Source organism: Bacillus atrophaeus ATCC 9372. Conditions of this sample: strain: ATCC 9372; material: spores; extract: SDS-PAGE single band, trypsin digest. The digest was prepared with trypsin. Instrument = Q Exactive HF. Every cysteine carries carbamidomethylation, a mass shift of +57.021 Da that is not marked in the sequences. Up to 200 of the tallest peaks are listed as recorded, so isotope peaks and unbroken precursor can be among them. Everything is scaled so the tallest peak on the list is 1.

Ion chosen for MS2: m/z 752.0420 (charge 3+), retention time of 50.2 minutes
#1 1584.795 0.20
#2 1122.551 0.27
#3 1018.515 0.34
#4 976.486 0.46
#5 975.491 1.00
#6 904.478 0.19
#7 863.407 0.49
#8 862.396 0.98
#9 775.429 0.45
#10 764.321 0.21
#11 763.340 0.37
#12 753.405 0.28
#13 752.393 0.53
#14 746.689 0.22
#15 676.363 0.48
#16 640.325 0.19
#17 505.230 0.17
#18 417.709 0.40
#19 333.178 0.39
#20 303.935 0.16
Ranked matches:
* AYDRQEVIFNNEVSQKGEK	0.99
Calculated monoisotopic mass: 2253.1026 Da | Bonds covered: 9 of 18 | Protein match: YodJ (BATR1942_08505, A0ABN3ZAT1) | Protein positions: 176-194 | Neutral mass: 2253.104 Da | Residues the ladder does not order: A1-E6, S14-K16, G17-K19
Peaks accounted for:
b8	975.491
b7	862.396
y6	676.363
b8 isotope	976.486
y7	775.429
y3	333.178
b6	763.340
y9	1018.515
b9	1122.551
y11++	640.325
y8	904.478